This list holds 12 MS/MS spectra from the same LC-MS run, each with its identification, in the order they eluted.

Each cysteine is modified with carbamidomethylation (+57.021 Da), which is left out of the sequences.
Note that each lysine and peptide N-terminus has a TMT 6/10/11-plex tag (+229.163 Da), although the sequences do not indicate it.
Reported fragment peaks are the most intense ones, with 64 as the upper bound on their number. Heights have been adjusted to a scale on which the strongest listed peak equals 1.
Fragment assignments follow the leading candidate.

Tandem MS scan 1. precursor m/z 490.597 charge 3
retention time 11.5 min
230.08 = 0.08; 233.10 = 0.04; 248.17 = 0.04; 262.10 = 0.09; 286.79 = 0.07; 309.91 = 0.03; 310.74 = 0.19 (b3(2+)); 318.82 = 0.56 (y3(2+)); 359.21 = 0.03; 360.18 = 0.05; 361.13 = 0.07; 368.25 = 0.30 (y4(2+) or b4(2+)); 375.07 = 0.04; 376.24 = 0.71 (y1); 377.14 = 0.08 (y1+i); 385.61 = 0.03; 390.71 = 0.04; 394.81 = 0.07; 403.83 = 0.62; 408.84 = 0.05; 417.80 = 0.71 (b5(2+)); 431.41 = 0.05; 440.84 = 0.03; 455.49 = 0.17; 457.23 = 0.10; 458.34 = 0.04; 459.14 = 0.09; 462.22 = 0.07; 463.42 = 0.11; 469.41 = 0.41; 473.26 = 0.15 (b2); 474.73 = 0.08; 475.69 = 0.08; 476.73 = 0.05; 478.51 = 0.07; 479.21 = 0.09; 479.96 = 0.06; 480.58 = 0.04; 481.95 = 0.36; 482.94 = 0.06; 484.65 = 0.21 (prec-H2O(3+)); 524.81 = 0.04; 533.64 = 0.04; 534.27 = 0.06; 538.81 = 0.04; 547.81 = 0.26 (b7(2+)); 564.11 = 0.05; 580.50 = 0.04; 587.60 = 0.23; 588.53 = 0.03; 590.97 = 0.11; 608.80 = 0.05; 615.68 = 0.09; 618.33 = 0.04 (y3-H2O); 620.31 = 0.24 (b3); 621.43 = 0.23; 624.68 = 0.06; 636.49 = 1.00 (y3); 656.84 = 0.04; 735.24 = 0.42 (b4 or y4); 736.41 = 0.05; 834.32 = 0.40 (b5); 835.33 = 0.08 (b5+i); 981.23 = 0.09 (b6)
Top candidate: NEM(+15.99)DVM(+15.99)IK 99%
Theoretical neutral mass: 1468.7671 Da; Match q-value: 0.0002

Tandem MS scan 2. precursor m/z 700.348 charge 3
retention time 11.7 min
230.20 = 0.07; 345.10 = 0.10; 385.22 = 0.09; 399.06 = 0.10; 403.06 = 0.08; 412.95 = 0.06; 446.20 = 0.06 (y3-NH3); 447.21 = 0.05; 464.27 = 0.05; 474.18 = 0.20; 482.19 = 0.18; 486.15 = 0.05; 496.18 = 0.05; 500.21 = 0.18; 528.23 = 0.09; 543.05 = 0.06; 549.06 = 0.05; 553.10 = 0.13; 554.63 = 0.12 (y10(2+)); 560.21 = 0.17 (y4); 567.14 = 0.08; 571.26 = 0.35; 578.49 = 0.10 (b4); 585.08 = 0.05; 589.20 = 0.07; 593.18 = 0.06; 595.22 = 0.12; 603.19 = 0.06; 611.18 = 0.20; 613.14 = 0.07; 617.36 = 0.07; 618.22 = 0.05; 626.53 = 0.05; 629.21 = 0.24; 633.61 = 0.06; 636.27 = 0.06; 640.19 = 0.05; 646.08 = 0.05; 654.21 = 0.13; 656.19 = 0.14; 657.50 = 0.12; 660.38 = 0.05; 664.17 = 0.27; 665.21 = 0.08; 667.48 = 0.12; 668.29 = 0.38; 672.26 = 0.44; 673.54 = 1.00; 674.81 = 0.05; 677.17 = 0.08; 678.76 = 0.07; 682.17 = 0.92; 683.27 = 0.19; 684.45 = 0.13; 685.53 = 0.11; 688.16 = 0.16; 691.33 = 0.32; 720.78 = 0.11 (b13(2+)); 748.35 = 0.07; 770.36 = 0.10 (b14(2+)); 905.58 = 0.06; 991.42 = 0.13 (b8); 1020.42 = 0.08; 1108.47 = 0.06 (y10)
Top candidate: GGFSVQGEPSGAHVPCQR 90%
Theoretical neutral mass: 2098.0217 Da; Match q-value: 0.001

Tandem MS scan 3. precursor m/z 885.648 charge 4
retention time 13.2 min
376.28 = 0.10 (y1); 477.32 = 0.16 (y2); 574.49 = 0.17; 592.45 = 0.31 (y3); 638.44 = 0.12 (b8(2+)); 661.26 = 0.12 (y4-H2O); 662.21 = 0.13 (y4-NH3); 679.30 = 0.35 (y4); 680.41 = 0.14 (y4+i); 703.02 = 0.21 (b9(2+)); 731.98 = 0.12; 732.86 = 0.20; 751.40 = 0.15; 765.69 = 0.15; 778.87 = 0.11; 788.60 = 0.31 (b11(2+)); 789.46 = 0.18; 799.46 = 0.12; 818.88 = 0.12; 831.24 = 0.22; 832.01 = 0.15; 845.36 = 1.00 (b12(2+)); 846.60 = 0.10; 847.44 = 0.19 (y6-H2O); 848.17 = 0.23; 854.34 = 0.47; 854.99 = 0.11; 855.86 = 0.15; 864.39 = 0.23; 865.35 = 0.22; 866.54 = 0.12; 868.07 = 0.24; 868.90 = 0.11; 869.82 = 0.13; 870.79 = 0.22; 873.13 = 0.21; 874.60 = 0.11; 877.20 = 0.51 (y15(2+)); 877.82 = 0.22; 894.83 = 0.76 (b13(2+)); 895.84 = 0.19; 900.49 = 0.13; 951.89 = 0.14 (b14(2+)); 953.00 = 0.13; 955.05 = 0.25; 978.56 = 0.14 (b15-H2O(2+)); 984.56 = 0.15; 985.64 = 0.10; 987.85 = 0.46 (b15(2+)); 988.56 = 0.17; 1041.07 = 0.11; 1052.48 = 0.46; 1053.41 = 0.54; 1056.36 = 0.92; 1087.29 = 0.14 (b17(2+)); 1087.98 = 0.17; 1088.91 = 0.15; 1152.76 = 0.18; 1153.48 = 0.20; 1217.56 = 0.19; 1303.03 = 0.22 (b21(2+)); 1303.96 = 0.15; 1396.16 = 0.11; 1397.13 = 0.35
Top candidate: EEERDEEEEGNIVDAEAEEGDADASDTK 99%
Theoretical neutral mass: 3538.5596 Da; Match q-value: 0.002

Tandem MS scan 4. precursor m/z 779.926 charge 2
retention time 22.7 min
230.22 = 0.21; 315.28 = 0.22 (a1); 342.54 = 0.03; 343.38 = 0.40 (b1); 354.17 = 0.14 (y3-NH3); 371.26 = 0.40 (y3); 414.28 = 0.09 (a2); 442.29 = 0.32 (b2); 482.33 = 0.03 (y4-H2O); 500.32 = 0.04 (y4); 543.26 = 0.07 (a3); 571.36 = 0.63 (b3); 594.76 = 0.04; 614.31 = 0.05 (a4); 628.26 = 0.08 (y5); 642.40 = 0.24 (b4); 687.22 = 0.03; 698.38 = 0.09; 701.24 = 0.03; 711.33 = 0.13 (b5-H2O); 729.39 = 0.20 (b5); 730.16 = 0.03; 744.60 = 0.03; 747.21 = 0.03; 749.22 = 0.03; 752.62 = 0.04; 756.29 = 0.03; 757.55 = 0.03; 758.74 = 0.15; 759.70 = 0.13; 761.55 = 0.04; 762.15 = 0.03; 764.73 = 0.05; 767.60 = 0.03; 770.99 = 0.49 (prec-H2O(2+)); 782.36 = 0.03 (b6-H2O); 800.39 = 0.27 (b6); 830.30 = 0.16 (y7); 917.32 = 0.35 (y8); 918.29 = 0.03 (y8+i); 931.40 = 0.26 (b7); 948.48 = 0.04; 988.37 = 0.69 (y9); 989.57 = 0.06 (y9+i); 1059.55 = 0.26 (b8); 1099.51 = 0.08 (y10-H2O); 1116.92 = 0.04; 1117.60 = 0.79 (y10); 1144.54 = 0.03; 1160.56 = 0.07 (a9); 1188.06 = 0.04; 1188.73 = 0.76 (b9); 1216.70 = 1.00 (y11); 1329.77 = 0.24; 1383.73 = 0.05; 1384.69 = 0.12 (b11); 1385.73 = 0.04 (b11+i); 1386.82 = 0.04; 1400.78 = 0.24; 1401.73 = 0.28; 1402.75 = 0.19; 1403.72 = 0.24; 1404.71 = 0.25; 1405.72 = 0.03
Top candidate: LVEASAMQEPVR 99%
Theoretical neutral mass: 1557.8388 Da; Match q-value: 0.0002

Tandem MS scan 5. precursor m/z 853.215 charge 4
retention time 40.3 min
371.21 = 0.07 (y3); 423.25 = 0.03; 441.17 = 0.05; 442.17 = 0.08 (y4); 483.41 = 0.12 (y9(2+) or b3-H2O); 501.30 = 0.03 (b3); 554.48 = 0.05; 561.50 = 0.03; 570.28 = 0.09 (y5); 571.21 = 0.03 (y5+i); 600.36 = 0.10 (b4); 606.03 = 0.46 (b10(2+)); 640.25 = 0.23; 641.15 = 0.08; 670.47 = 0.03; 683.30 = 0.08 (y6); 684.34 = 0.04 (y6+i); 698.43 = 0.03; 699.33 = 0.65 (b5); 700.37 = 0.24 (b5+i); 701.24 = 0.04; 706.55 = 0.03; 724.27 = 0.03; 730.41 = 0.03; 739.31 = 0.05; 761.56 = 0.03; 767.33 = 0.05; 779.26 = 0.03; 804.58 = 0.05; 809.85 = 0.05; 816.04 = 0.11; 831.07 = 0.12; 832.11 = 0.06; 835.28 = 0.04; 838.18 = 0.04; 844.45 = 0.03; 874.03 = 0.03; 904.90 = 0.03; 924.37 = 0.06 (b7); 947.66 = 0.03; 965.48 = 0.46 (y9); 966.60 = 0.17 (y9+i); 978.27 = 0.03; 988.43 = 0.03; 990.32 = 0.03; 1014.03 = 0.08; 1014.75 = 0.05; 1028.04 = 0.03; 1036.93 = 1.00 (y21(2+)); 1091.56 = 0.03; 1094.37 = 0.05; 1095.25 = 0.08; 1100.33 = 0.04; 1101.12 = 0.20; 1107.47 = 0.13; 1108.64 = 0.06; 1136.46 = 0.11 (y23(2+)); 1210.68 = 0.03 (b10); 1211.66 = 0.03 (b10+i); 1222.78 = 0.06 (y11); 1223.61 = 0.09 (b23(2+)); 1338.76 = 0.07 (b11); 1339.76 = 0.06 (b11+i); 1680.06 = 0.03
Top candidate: TAVVVPQSQAQPATAPQAAAAQEPGQIQAPVR 90%
Theoretical neutral mass: 3408.8317 Da; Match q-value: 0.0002

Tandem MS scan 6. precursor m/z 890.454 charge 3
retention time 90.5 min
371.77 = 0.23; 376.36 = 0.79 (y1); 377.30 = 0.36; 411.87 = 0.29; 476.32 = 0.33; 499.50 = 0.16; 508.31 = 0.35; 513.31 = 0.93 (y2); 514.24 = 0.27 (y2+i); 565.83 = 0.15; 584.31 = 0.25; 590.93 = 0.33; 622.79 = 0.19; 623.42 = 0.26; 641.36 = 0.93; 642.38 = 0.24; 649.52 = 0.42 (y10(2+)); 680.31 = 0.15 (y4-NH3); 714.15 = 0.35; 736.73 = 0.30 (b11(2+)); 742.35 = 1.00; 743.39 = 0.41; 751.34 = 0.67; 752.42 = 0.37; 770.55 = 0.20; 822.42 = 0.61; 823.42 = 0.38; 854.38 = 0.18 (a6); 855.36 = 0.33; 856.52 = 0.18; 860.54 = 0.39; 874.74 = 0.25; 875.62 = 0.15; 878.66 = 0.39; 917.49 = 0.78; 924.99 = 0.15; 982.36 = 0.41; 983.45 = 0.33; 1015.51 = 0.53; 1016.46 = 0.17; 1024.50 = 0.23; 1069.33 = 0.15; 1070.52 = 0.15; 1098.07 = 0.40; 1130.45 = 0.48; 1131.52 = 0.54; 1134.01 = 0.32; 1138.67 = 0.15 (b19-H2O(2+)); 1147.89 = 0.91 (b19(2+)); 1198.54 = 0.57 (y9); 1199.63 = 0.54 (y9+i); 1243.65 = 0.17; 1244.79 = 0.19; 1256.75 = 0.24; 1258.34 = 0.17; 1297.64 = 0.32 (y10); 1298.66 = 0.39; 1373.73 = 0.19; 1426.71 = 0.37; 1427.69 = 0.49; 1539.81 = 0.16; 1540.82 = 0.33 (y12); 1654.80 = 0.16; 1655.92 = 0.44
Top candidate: AVYFGDSCQDVLSMLGSPHK 90%
Theoretical neutral mass: 2668.3395 Da; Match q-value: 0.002

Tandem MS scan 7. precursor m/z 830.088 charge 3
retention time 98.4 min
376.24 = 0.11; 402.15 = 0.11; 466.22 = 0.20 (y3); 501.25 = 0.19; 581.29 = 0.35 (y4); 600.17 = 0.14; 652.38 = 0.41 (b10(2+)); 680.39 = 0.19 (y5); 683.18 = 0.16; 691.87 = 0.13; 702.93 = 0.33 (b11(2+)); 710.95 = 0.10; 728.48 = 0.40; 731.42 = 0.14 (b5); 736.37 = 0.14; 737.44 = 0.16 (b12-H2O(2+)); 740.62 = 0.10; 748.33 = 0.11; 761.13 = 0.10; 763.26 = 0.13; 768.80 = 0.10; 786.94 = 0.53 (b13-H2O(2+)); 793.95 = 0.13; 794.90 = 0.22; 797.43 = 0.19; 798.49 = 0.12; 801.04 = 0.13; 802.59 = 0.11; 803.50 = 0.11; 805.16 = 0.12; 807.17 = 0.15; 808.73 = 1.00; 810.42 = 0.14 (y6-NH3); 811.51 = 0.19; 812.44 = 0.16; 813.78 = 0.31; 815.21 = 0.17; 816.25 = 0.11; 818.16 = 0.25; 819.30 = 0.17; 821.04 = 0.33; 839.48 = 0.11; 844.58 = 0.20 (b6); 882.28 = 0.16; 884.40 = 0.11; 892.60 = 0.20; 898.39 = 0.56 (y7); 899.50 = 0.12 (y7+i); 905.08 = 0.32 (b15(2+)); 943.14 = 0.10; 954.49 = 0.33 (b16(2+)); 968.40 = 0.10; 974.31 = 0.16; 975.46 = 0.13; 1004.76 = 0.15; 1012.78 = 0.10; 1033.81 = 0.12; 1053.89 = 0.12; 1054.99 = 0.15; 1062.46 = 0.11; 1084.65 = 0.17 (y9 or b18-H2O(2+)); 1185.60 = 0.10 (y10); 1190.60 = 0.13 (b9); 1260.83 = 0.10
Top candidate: TGMVLLCGEITSVAM(+15.99)VDYQR 99%
Theoretical neutral mass: 2487.2374 Da; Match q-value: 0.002

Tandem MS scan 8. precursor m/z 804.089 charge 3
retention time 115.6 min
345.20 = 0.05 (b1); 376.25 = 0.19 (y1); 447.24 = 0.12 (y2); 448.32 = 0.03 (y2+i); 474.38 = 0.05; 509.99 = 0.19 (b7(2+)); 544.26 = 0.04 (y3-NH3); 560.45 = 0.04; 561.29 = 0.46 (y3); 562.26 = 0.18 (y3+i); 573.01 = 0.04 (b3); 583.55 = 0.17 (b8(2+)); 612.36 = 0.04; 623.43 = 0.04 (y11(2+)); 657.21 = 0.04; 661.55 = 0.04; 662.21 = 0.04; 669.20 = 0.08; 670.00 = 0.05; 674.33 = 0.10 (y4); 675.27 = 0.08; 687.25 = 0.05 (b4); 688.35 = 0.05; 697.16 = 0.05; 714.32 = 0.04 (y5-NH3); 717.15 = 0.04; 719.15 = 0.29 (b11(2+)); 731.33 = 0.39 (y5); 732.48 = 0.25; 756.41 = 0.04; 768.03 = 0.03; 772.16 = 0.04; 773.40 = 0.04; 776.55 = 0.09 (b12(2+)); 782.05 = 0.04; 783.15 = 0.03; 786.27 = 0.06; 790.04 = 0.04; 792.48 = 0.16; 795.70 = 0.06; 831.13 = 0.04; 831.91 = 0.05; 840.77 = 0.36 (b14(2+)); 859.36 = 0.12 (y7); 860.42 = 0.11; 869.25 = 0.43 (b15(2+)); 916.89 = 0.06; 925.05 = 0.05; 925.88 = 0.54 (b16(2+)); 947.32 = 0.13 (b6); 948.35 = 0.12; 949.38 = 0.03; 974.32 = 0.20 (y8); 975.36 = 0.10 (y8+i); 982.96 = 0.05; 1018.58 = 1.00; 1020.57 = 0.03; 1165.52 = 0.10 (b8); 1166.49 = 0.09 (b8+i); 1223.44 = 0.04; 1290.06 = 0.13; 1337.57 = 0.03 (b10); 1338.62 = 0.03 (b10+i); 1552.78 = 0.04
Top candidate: DPMNLFAFGDVDGAGINAK 99%
Theoretical neutral mass: 2409.2404 Da; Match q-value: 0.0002

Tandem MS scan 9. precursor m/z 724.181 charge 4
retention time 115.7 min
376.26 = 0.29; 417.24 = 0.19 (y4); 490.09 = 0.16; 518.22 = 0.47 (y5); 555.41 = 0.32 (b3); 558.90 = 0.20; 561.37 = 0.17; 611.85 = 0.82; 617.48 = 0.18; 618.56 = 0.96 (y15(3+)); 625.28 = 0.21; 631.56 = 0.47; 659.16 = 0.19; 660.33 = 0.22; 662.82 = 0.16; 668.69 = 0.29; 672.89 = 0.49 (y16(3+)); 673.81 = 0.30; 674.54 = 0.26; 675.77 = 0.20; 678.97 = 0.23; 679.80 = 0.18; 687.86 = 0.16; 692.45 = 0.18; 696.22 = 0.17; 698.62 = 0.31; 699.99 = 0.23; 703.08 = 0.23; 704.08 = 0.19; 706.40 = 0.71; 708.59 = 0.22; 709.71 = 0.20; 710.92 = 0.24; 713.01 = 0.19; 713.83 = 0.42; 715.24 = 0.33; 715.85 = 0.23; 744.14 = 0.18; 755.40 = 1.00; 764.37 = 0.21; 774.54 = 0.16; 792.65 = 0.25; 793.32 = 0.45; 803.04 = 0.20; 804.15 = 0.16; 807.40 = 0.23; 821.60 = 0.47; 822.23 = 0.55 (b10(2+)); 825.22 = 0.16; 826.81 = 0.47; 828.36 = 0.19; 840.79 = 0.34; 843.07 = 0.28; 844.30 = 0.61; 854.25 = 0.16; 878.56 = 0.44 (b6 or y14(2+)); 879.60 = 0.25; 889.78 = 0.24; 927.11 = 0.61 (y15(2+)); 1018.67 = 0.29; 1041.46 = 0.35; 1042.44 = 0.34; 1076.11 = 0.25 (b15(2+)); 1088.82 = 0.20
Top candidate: IVLPPEYPM(+15.99)KPPSIILLTANGR 90%
Theoretical neutral mass: 2892.6917 Da; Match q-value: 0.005

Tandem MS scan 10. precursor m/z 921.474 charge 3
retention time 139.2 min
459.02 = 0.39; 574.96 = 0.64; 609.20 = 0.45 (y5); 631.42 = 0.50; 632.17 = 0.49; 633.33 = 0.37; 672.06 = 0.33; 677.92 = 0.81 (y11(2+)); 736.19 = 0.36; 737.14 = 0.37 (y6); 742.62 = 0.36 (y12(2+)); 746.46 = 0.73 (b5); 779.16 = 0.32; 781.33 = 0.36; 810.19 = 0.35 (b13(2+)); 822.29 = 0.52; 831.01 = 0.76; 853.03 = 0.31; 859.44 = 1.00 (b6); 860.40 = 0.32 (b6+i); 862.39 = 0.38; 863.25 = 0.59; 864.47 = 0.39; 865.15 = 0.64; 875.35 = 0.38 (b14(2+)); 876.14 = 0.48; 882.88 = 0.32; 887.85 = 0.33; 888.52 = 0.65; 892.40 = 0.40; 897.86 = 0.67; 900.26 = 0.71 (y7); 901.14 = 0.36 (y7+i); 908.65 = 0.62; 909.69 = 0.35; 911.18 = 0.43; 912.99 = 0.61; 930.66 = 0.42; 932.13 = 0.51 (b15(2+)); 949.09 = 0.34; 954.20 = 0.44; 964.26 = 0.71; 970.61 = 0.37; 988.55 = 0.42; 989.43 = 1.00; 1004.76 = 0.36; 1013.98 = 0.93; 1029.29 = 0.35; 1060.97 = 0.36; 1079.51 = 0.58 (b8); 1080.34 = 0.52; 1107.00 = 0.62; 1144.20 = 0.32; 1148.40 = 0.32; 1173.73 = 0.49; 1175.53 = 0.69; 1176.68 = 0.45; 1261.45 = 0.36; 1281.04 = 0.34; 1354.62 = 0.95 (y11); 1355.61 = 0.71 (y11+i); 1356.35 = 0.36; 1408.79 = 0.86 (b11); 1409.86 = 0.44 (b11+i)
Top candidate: NFAALLGYSIEPIMLYQDM(+15.99)TAR 90%
Theoretical neutral mass: 2761.4022 Da; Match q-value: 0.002

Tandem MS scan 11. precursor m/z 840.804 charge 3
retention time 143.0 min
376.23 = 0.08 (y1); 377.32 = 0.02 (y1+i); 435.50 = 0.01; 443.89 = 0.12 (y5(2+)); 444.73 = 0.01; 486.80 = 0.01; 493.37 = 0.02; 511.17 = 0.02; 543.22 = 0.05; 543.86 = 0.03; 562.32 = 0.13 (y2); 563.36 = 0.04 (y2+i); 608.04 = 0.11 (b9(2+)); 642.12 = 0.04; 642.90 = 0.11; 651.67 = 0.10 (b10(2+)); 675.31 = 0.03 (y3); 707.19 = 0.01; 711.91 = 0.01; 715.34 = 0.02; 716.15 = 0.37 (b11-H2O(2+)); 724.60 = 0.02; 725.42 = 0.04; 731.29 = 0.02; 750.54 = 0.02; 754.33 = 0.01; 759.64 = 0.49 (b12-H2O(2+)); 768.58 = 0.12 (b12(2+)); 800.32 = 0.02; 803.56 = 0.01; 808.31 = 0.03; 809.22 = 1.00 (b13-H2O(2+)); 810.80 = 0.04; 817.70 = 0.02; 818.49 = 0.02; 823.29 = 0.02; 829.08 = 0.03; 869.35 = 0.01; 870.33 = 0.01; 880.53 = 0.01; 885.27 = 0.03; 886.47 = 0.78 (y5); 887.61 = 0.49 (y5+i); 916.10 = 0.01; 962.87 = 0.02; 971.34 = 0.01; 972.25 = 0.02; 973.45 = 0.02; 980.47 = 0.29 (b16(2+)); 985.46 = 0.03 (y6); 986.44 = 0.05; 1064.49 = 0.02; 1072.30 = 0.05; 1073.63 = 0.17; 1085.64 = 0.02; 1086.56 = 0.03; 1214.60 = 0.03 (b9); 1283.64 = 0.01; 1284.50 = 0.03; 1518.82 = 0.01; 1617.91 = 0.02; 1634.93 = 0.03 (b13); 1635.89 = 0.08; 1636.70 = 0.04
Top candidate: LLCGADLLESFSVPNLWK 99%
Theoretical neutral mass: 2519.3864 Da; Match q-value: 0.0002

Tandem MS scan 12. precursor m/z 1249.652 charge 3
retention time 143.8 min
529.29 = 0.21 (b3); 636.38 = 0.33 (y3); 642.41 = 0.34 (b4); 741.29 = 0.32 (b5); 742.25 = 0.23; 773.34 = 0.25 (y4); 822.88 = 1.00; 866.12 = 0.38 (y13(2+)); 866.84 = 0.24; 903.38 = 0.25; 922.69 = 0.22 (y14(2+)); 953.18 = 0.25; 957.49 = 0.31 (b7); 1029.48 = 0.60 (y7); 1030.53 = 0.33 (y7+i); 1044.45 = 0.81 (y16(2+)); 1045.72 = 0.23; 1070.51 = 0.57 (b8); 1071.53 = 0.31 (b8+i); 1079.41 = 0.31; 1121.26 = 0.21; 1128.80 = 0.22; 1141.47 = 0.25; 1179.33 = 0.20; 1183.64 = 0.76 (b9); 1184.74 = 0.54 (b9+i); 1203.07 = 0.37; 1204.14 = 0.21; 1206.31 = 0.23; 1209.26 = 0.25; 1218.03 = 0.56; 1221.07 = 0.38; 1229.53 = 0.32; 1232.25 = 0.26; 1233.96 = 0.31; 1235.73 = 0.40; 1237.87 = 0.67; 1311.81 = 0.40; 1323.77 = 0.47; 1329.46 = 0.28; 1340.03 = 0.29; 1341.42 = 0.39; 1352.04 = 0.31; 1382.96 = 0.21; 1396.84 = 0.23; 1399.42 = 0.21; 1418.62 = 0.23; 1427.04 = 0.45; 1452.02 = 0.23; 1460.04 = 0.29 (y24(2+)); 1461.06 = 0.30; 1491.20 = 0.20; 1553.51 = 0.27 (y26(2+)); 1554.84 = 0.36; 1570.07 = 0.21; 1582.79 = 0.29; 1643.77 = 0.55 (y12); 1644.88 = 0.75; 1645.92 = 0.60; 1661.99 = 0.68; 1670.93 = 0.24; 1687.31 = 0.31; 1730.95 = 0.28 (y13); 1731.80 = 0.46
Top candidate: ADIIVSELLGSFADNELSPECLDGAQHFLK 90%
Theoretical neutral mass: 3745.9279 Da; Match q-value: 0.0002

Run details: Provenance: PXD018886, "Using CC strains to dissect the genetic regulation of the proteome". The material is from Mus musculus. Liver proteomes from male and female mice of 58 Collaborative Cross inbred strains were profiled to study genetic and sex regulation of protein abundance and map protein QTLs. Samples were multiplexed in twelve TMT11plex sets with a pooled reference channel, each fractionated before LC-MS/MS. The sample: material: liver; strain: Collaborative Cross inbred strains (mixed); mixed: 10 Collaborative Cross mice of both sexes plus pooled reference channel. Cleaved with trypsin. Spectra from Orbitrap Fusion Lumos, fragmentation method CID. Expect fragment mass errors of up to 0.5 m/z.